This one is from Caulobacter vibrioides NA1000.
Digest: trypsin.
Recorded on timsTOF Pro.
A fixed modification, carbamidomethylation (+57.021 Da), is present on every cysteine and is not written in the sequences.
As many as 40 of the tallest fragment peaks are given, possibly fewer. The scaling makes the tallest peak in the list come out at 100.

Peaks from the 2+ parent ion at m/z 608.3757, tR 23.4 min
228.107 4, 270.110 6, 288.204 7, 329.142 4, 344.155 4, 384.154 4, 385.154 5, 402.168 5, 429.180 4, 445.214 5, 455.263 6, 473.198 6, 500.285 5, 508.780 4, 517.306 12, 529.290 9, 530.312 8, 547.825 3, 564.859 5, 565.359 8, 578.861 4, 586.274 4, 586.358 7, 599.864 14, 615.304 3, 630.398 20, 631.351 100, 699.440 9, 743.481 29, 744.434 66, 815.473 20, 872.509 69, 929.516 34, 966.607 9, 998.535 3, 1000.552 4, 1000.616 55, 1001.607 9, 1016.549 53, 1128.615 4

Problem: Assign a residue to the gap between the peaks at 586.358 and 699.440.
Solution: The gap amounts to 113.082; the matching residue is leucine or isoleucine (L/I) at residue mass 113.084.

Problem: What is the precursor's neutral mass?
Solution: Result 1214.737 Da; calc: (m/z − 1.00728) × 2.

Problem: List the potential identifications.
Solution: SKKELLQLTR [99%]

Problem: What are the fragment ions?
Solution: 517.31 (y4) | 630.40 (y5) | 743.48 (y6) | 872.51 (y7) | 1000.62 (y8) | 564.86 (y9²⁺) | 586.36 (b5) | 699.44 (b6) | 500.29 (y4-NH3) | 455.26 (b4-H2O) | 599.86 (precursor-NH3²⁺)
Another precursor seems to contribute: AESGGAITNQLR (2+), giving 288.20 (y2) | 473.20 (b6) | 631.35 (y5) | 744.43 (y6) | 815.47 (y7) | 929.52 (y9) | 1016.55 (y10)